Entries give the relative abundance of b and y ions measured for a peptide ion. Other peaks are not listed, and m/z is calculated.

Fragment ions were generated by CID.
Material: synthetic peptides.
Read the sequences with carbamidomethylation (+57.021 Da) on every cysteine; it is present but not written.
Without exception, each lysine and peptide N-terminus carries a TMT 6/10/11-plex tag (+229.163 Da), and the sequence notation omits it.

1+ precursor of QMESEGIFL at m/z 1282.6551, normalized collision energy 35
489.2693 40 b2
618.3119 170 b3
705.3439 90 b4
834.3865 290 b5
891.4080 539 b6
1004.4920 999 b7
1151.5604 659 b8

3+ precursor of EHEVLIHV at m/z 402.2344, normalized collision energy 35
118.0863 26 y1
128.0762 39 y2(2+)
241.1603 91 y4(2+)
248.6395 376 b2(2+)
255.1452 195 y2
290.6945 39 y5(2+)
313.1608 999 b3(2+)
355.2158 78 y6(2+)
359.2128 104 b1
362.6950 882 b4(2+)
368.2292 195 y3
419.2370 311 b5(2+)
423.7452 13 y7(2+)
475.7791 259 b6(2+)
481.3133 402 y4
496.2717 493 b2
544.3085 610 b7(2+)
580.3817 234 y5
625.3143 78 b3
709.4243 78 y6
724.3827 26 b4
837.4668 26 b5
950.5508 65 b6

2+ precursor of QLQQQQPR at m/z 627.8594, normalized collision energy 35
272.1717 320 y2
328.6774 60 y5(2+)
358.2288 649 b1
392.7067 20 y6(2+)
400.2303 140 y3
449.2487 50 y7(2+)
471.3128 470 b2
528.2889 320 y4
599.3714 829 b3
656.3475 320 y5
727.4300 440 b4
784.4060 450 y6
855.4886 619 b5
897.4901 999 y7
983.5472 949 b6
1080.6000 180 b7

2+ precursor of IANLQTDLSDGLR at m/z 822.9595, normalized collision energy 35
343.2543 170 b1
345.2245 769 y3
414.2914 120 b2
460.2514 20 y4
528.3343 200 b3
547.2834 50 y5
641.4184 160 b4
660.3675 999 y6
769.4769 200 b5
775.3945 50 y7
870.5247 80 b6
876.4421 110 y8
985.5516 939 b7
1004.5007 120 y9
1098.6356 110 b8
1117.5848 110 y10
1185.6677 60 b9
1231.6277 150 y11
1300.6946 899 b10
1302.6648 400 y12
1357.7161 40 b11
1470.8002 80 b12

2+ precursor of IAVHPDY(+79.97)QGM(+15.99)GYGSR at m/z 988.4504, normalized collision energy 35
319.1725 40 y3
343.2543 260 b1
414.2914 549 b2
482.2358 30 y4
513.3598 909 b3
539.2573 120 y5
615.2183 10 y10(2+)
650.4187 999 b4
663.7447 30 y11(2+)
686.2927 40 y6
719.3254 30 b10(2+)
732.2741 40 y12(2+)
743.3141 100 y7
747.4715 50 b5
781.8083 30 y13(2+)
817.3269 430 y14(2+)
829.3678 40 b12(2+)
857.8785 50 b13(2+)
862.4984 899 b6
871.3727 70 y8
901.3945 90 b14(2+)
1105.5281 60 b7
1114.4023 609 y9
1229.4293 160 y10
1233.5867 90 b8
1290.6082 60 b9
1326.4821 959 y11
1437.6436 50 b10
1463.5410 500 y12
1494.6650 10 b11
1562.6094 90 y13
1633.6465 170 y14
1657.7283 60 b12
1714.7498 20 b13
1801.7819 40 b14

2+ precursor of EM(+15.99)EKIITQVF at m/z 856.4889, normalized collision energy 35
359.2128 70 b1
494.2609 50 y4
506.2482 20 b2
539.3471 40 y7(2+)
553.3200 210 b5(2+)
607.3450 20 y5
609.8621 250 b6(2+)
635.2908 50 b3
660.3859 300 b7(2+)
720.4291 60 y6
724.4152 799 b8(2+)
773.9494 999 b9(2+)
992.5487 30 b4
1077.6869 90 y7
1105.6328 70 b5
1206.7295 20 y8
1218.7168 110 b6
1319.7645 50 b7
1353.7649 20 y9

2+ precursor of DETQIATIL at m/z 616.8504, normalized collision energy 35
245.1860 999 y2
346.2336 333 y3
417.2708 333 y4
530.3548 999 y5
575.2874 333 b3
816.4301 333 b5
887.4672 666 b6
888.5037 999 y8
988.5148 999 b7

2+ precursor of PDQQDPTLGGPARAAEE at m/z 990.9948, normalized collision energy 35
442.2499 210 b2
570.3085 30 b3
698.3671 40 b4
706.3442 10 y14(2+)
743.3682 30 y7
770.3735 10 y15(2+)
781.9099 60 b13(2+)
800.3897 30 y8
813.3940 999 b5
817.4284 30 b14(2+)
852.9470 40 b15(2+)
857.4112 50 y9
910.4468 20 b6
917.4683 250 b16(2+)
970.4952 60 y10
1011.4944 20 b7
1071.5430 140 y11
1124.5785 50 b8
1168.5957 929 y12
1181.6000 30 b9
1238.6215 20 b10
1283.6227 30 y13
1411.6812 30 y14
1539.7397 60 y15

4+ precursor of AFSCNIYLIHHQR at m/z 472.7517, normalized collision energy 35
289.1513 20 y4(2+)
301.2073 30 b1
303.1775 10 y2
322.8471 10 y7(3+)
345.6934 150 y5(2+)
360.5418 90 y8(3+)
398.5561 100 y9(3+)
402.2354 260 y6(2+)
440.2365 70 y3
448.2757 280 b2
451.8997 100 y10(3+)
480.9103 20 y11(3+)
483.7670 999 y7(2+)
529.9332 20 y12(3+)
535.3077 220 b3
540.3091 270 y8(2+)
577.2953 40 y4
597.3306 819 y9(2+)
677.3459 50 y10(2+)
690.3794 20 y5
695.3384 70 b4
720.8619 10 y11(2+)
793.4110 10 b11(2+)
809.3813 240 b5

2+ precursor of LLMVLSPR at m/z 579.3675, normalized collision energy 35
175.1190 67 y1
272.1717 120 y2
343.2543 626 b1
359.2037 107 y3
408.2440 27 y7(2+)
456.3383 546 b2
472.2878 200 y4
587.3788 373 b3
686.4473 639 b4
702.3967 506 y6
799.5313 666 b5
815.4808 999 y7
886.5634 693 b6
983.6161 93 b7

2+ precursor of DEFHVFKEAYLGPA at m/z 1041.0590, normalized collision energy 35
345.1971 40 b1
474.2397 50 b2
621.3082 50 b3
681.3845 90 b7(2+)
730.9086 30 y11(2+)
745.9058 230 b8(2+)
758.3671 120 b4
781.4244 420 b9(2+)
804.4428 10 y12(2+)
857.4355 110 b5
862.9561 999 b10(2+)
868.9641 20 y13(2+)
919.4981 939 b11(2+)
948.0088 859 b12(2+)
996.5352 60 b13(2+)
1004.5039 60 b6
1077.6141 50 y8
1224.6826 110 y9
1323.7510 50 y10
1361.7618 20 b7
1460.8099 40 y11
1490.8044 20 b8
1561.8416 30 b9
1607.8783 20 y12
1724.9048 20 b10
1736.9209 20 y13